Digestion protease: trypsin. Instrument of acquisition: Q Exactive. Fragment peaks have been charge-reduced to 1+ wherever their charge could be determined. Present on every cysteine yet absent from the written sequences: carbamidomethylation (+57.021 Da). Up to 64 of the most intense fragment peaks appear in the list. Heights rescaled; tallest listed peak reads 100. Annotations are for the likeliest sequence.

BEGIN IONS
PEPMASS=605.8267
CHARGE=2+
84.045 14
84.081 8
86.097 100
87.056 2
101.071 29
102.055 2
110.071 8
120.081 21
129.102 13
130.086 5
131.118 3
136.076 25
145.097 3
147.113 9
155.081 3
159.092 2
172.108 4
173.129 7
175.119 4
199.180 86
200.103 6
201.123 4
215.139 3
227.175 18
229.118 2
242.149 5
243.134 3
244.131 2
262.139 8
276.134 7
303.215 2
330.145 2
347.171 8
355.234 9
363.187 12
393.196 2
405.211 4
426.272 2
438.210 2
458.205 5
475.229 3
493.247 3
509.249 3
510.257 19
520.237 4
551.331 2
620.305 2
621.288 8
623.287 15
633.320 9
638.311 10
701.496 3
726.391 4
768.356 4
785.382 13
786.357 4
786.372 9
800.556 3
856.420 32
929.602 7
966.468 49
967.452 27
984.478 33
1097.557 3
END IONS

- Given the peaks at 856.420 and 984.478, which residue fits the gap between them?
  Gap 128.058: glutamine (Q), residue mass 128.059.

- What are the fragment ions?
  147.113 [y_1]; 262.139 [y_2]; 363.187 [y_3]; 510.257 [y_4]; 638.311 [y_5]; 785.382 [y_6]; 393.196 [y_6^2+]; 856.420 [y_7]; 984.478 [y_8]; 1097.557 [y_9]; 227.175 [b_2]; 355.234 [b_3]; 426.272 [b_4]; 129.102 [y_1-H2O]; 130.086 [y_1-NH3]; 244.131 [y_2-H2O]; 620.305 [y_5-H2O]; 621.288 [y_5-NH3]; 768.356 [y_6-NH3]; 966.468 [y_8-H2O]; 967.452 [y_8-NH3]; 199.180 [a_2]; 172.108 [int QA-CO]; 200.103 [int QA]; 242.149 [int IQ]; 276.134 [int FQ]; 347.171 [int QAF]; 475.229 [int QAFQ]; 84.045 [immonium Q-NH3]; 84.081 [immonium K-NH3]; 86.097 [immonium L/I]; 101.071 [immonium Q]; 120.081 [immonium F]

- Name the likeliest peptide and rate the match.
  LIQAFQFTDK
Certainty: firm

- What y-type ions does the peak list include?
  y1, y2, y3, y4, y5, y6, y7, y8 and y9.

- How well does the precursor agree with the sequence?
  The m/z calculates to 605.8270, so the error is -0.4 ppm.